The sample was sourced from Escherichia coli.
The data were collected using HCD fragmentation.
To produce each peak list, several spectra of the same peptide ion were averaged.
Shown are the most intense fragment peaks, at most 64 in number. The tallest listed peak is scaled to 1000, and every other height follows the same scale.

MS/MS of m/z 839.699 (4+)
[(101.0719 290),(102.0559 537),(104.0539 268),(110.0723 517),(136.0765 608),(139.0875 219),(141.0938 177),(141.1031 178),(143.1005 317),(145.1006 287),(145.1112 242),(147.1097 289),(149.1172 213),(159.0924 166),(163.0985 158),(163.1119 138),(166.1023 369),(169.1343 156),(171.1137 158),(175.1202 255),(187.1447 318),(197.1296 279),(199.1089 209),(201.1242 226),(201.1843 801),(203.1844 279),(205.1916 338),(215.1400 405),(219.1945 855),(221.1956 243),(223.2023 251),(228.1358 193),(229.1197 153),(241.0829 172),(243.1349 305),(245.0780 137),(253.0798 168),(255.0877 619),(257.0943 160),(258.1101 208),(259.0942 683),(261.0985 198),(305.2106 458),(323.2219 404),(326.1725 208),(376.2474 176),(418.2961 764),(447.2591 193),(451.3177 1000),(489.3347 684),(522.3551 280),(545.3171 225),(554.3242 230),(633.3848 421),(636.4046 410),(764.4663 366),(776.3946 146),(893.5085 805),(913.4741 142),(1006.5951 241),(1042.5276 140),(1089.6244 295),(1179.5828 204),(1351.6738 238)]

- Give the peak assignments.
  immonium Q (101.07), immonium E (102.06), immonium M (104.05), immonium H (110.07), tag ion (305.21), b1 (418.30), y1 (451.32), b2 (489.33), y2 (522.36), b3 (636.40), b4 (764.47), y11²⁺ (776.39), b5 (893.51), y5 (913.47), b6 (1006.60), y6 (1042.53), b7-H2O (1089.62), y7 (1179.58), y9 (1351.67)

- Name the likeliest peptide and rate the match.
  [iTRAQ8plex]-LAFQEITIEELNVTVTAHEMEMAK[iTRAQ8plex]
Conf.: almost certain

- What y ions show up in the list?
  y1, y2, y5, y6, y7, y9 and y11.

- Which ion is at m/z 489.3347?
  m/z 489.3347: b2, the first 2 residues (LA), charge 1+.

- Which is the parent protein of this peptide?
  Protein SlyX (slyX, P0A8R4), residues 17 to 40.